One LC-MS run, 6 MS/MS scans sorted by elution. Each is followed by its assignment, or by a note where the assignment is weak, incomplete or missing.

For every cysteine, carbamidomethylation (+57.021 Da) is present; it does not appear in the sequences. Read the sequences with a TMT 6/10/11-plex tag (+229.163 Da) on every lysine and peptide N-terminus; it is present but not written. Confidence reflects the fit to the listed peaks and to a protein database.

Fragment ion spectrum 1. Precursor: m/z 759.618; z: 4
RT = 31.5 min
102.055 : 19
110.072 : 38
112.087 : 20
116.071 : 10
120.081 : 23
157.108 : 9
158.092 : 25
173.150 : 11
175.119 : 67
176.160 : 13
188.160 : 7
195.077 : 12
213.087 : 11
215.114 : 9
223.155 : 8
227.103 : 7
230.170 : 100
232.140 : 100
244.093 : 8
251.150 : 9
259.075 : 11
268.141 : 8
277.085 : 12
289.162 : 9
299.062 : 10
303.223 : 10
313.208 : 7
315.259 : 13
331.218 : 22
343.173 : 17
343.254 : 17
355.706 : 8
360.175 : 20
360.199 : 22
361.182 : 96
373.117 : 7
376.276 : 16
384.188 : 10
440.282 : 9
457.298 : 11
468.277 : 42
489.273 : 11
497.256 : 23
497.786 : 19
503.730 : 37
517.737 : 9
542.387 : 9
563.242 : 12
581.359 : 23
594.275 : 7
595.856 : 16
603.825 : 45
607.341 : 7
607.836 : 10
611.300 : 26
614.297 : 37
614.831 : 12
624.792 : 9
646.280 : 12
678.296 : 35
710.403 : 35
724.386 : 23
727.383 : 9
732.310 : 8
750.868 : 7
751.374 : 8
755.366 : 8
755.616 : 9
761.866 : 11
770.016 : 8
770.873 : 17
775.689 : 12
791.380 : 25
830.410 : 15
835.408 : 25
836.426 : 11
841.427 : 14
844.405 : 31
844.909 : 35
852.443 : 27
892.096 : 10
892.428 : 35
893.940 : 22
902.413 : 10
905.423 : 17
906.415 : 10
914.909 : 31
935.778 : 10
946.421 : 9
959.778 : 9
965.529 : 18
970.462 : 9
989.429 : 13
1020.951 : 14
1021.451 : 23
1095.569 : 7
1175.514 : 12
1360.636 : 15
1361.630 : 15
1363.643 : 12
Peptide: THIEQRPDCSSFVIESAERSDEGR at M+1 [firm, 99%]
Matched intensity: 62%; Organism: Mus musculus; Precursor neutral mass: 3034.443 Da (M+1 peak); Order taken from the database: Q5-R6, P7-D8, C9-S10, I14-E15, S16-E18, S20-D21
Interpreted peaks:
  102.055 E immonium
  110.072 H immonium
  112.087 R-NH3 immonium
  120.081 F immonium
  157.108 y1-H2O+
  158.092 y1-NH3+
  175.119 y1+
  213.087 int PD
  215.114 y2-NH3+
  223.155 int HI-CO
  230.170 cleaved tag
  232.140 y2+
  251.150 int HI
  303.223 a1+
  331.218 b1+
  343.173 y3-H2O+
  355.706 b4++
  360.175 y6++
  361.182 y3+
  373.117 int PDC
  440.282 a2+
  468.277 b2+
  489.273 b6-NH3++
  497.786 b6++
  503.730 y9++
  563.242 y5+
  581.359 b3+
  603.825 b8++
  624.792 y11++
  710.403 b4+
  761.866 b11-H2O++
  770.873 b11++
  775.689 y20+++
  791.380 y14++
  835.408 b12-H2O++
  844.405 b12++
  844.909 b12++ M+1
  892.096 b21+++
  892.428 b21+++ M+1
  893.940 b13++
  914.909 y16++
  989.429 y9-NH3+
  1020.951 y18++
  1021.451 y18++ M+1

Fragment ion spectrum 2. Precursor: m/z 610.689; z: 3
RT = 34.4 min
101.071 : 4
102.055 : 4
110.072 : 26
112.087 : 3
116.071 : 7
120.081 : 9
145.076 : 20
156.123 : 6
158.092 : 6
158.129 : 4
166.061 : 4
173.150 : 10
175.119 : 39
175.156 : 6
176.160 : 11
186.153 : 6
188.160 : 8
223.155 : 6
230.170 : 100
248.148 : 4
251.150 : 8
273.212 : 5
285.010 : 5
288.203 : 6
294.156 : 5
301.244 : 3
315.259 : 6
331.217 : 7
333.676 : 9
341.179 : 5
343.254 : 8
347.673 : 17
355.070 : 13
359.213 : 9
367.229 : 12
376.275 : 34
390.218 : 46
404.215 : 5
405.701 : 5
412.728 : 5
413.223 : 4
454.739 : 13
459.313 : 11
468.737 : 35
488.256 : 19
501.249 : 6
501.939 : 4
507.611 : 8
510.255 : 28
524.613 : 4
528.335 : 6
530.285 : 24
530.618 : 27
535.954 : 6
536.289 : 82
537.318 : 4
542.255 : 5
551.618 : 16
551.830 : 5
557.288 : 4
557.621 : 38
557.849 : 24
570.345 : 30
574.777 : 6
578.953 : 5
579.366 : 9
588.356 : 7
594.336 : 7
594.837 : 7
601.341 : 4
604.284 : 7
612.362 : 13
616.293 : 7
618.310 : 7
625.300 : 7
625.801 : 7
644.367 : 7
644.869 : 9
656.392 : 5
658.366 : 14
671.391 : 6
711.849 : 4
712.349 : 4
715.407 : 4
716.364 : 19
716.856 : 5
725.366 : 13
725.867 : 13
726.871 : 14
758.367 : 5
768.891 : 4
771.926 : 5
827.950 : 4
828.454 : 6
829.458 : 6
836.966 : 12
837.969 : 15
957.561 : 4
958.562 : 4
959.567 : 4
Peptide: EEIDKNQINIR [good, 90%]
Matched intensity: 24%; Organism: Mus musculus; Precursor neutral mass: 1829.045 Da; Order taken from the database: I8-N9
Interpreted peaks:
  101.071 Q immonium
  102.055 E immonium
  112.087 R-NH3 immonium
  158.092 y1-NH3+
  175.119 y1+
  230.170 cleaved tag
  288.203 y2+
  331.217 a1+
  359.213 b1+
  488.256 b2+
  537.318 b5++
  557.849 y7++
  594.336 b6++
  594.837 b6++ M+1
  601.341 b3+
  658.366 b7++
  716.364 b4+
  771.926 b9++

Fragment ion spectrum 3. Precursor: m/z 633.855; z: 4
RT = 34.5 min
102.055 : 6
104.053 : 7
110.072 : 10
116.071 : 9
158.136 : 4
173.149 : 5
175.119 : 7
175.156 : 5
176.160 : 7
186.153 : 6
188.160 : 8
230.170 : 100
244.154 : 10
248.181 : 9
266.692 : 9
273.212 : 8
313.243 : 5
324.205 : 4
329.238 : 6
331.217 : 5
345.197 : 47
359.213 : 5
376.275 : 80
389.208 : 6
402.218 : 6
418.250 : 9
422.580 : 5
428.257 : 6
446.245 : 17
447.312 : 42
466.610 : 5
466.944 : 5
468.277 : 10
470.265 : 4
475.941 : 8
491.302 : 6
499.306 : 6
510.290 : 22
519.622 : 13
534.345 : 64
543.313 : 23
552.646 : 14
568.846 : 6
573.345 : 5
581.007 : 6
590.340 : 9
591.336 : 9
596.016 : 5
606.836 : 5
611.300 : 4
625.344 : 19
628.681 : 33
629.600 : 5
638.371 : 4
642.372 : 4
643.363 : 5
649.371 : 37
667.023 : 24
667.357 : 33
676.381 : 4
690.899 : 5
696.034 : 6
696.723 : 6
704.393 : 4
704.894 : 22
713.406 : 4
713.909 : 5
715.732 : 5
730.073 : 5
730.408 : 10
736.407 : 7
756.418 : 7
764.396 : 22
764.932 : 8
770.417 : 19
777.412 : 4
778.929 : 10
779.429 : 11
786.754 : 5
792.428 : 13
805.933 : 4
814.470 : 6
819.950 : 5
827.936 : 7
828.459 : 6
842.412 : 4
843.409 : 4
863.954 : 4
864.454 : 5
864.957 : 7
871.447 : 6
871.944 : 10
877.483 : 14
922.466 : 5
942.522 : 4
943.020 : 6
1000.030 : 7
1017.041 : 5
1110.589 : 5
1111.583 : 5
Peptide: DTPPKRE(me)EMVLDDSAK [tentative, 40%] or DTPPKREE(me)MVLDDSAK [tentative, 40%] or DTPPKR(me)EEMVLDDSAK [speculative, 5%]
Organism: Mus musculus; Precursor neutral mass: 2531.391 Da
Interpreted peaks (first sequence):
  102.055 E immonium
  104.053 M immonium
  230.170 cleaved tag
  345.197 b1+
  376.275 y1+
  418.250 a2+
  446.245 b2+
  447.312 y2+
  475.941 b8+++
  499.306 b5++
  519.622 b9+++
  534.345 y3+
  552.646 b10+++
  568.846 b6-NH3++
  590.340 b11+++
  628.681 b12+++
  629.600 prec-NH3++++
  649.371 y4+
  667.023 b13+++
  667.357 b13+++ M+1
  696.034 b14+++
  704.894 b8-NH3++
  713.406 b8++
  713.909 b8++ M+1
  730.073 y15+++
  730.408 y15+++ M+1
  764.396 y5+
  770.417 b9-NH3++
  778.929 b9++
  779.429 b9++ M+1
  819.950 b10-NH3++
  828.459 b10++
  877.483 y6+
  942.522 b12++
  943.020 b12++ M+1
  1000.030 b13++

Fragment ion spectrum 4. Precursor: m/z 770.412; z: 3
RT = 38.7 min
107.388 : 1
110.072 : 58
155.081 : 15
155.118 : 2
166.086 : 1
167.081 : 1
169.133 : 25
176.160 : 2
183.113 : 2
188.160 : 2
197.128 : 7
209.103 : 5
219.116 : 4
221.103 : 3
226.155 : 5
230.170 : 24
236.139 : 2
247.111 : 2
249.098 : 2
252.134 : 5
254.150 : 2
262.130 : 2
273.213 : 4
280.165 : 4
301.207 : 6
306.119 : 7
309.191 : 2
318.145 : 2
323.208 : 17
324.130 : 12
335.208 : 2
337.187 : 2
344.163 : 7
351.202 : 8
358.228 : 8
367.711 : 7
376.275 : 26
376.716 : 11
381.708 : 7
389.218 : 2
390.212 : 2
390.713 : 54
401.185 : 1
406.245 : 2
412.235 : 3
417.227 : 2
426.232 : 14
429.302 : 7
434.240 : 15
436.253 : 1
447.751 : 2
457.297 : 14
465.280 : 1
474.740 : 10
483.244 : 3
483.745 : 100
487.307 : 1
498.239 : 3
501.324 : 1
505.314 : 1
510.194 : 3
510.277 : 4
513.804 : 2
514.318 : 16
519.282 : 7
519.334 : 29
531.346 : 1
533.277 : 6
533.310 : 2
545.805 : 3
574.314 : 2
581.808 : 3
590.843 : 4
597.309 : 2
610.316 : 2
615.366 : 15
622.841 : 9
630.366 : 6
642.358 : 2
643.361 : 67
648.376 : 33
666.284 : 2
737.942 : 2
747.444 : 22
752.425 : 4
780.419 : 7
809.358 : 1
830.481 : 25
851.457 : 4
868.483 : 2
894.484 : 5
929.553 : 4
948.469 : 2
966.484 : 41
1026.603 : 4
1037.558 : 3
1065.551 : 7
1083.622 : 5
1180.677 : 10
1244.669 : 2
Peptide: AGVGEHADVPGPVM(ox)VEE(me)K [good, 85%] or something else [speculative, 15%]
Matched intensity: 85%; Precursor neutral mass: 2308.214 Da; Order taken from the database: P12-V13
Interpreted peaks:
  110.072 H immonium
  155.081 int PG
  169.133 int VP-CO
  197.128 int VP
  209.103 int HA
  219.116 int VM(ox)-CO
  230.170 cleaved tag
  247.111 int VM(ox)
  252.134 int PGP
  254.150 int VPG
  273.213 a1+
  301.207 b1+
  306.119 int GEH-H2O
  324.130 int GEH
  344.163 int PVM(ox)
  351.202 int VPGP
  358.228 b2+
  376.275 y1+
  381.708 b6-H2O++
  390.713 b6++
  401.185 int GPVM(ox)
  417.227 b7-H2O++
  426.232 b7++
  429.302 a3+
  457.297 b3+
  474.740 b8-H2O++
  483.745 b8++
  498.239 int PGPVM(ox)
  501.324 y2-H2O+
  513.804 y7-CH4SO++
  514.318 b4+
  519.334 y2+
  533.277 b9++
  545.805 y7++
  574.314 y8++
  581.808 b10++
  590.843 y9-CH4SO++
  597.309 int PGPVM(ox)V
  610.316 b11++
  615.366 a5+
  622.841 y9++
  630.366 y3-H2O+
  643.361 b5+
  648.376 y3+
  747.444 y4+
  752.425 a6+
  780.419 b6+
  830.481 y5-CH4SO+
  851.457 b7+
  894.484 y5+
  929.553 y6-CH4SO+
  948.469 b8-H2O+
  966.484 b8+
  1026.603 y7-CH4SO+
  1037.558 a9+
  1065.551 b9+
  1083.622 y8-CH4SO+
  1180.677 y9-CH4SO+
  1244.669 y9+

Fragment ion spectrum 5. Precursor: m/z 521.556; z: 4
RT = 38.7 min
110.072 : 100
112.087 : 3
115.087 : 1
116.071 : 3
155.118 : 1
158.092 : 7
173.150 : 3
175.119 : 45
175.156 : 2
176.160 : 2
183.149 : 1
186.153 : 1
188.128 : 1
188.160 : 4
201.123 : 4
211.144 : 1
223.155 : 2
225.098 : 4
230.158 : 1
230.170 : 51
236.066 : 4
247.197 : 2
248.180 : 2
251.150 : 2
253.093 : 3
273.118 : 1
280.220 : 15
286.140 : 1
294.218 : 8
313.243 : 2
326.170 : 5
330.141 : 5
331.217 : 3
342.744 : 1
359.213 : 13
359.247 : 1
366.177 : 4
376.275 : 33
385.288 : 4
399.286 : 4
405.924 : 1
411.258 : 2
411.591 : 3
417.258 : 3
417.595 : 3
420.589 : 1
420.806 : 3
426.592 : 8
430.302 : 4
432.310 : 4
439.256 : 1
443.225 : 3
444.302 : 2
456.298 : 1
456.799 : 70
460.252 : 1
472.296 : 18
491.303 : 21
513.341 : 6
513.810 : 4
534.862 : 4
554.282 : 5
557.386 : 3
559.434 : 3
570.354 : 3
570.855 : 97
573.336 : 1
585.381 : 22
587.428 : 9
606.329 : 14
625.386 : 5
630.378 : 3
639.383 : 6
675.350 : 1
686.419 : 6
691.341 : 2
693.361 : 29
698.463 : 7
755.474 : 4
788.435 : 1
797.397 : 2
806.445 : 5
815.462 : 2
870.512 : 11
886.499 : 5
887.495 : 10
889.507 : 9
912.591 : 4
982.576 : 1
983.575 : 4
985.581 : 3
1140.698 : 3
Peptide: KPLN(deam)IDHLSDDK [firm, 99%]
Matched intensity: 65%; Organism: Mus musculus; Precursor neutral mass: 2082.195 Da; Order taken from the database: none
Interpreted peaks:
  110.072 H immonium
  183.149 int PL-CO
  201.123 int LS
  211.144 int PL
  223.155 int HL-CO
  225.098 int DH-CO
  230.170 cleaved tag
  251.150 int HL
  253.093 int DH
  294.218 b1++
  326.170 int PLN(deam)
  342.744 b2++
  359.247 y1-NH3+
  366.177 int IDH
  376.275 y1+
  399.286 b3++
  426.592 b7+++
  439.256 int PLN(deam)I
  456.799 b4++
  491.303 y2+
  513.341 b5++
  554.282 int PLN(deam)ID
  559.434 a1+
  570.855 b6++
  587.428 b1+
  606.329 y3+
  630.378 b7-H2O++
  639.383 b7++
  675.350 y4-H2O+
  691.341 int PLN(deam)IDH
  693.361 y4+
  788.435 y5-H2O+
  806.445 y5+
  912.591 b4+
  1140.698 b6+

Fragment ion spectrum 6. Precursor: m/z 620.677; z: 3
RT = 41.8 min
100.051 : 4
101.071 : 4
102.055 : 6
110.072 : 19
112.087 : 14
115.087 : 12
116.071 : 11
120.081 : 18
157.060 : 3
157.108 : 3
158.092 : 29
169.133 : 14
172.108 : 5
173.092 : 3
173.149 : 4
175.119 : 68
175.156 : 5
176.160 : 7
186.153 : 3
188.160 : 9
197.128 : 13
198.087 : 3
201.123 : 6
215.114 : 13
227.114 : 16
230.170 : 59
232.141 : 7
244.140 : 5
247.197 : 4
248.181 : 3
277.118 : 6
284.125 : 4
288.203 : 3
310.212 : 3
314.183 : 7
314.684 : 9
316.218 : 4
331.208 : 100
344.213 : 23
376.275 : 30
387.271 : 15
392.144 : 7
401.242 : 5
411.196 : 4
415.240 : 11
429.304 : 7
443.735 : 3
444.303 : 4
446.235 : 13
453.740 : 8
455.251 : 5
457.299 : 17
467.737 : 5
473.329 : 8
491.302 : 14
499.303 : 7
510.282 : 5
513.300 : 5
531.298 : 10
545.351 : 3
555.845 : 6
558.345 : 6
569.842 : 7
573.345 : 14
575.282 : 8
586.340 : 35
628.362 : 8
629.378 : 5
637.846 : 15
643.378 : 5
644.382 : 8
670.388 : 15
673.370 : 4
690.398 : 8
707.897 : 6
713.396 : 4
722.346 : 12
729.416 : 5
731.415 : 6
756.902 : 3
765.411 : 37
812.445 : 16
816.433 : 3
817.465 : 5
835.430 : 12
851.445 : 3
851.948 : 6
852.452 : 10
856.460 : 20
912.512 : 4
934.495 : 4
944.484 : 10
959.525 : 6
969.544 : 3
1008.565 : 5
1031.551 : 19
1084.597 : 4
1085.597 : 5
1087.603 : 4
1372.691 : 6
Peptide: NLESRPVIFEDVGR [firm, 99%]
Matched intensity: 60%; Organism: Mus musculus; Precursor neutral mass: 1859.009 Da; Order taken from the database: none
Interpreted peaks:
  102.055 E immonium
  112.087 R-NH3 immonium
  120.081 F immonium
  157.108 y1-H2O+
  158.092 y1-NH3+
  169.133 int PV-CO
  175.119 y1+
  197.128 int PV
  215.114 y2-NH3+
  230.170 cleaved tag
  232.141 y2+
  244.140 int SR
  277.118 int FE
  310.212 int PVI
  314.183 y3-NH3+
  316.218 a1+
  331.208 y3+
  344.213 b1+
  392.144 int FED
  415.240 b5++
  429.304 a2+
  446.235 y4+
  455.251 b6-NH3++
  457.299 b2+
  513.300 b7++
  558.345 a3+
  569.842 b8++
  575.282 y5+
  586.340 b3+
  637.846 y11++
  643.378 b9++
  673.370 b4+
  707.897 b10++
  722.346 y6+
  756.902 b11-NH3++
  765.411 b11++
  812.445 b5-NH3+
  835.430 y7+
  934.495 y8+
  1008.565 b7-NH3+
  1031.551 y9+

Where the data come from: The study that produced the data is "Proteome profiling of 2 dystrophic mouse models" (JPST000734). Sample origin: Mus musculus. The sample: strain: C57BL/6 background; material: tibialis anterior muscle; health: mixed: healthy and Duchenne muscular dystrophy models; multiplexed genotypes: wild type, mdx, mdx52 (3 mice each); fraction: IEF fraction 56. Cleavage enzyme: trypsin. Instrument: Q Exactive, HCD.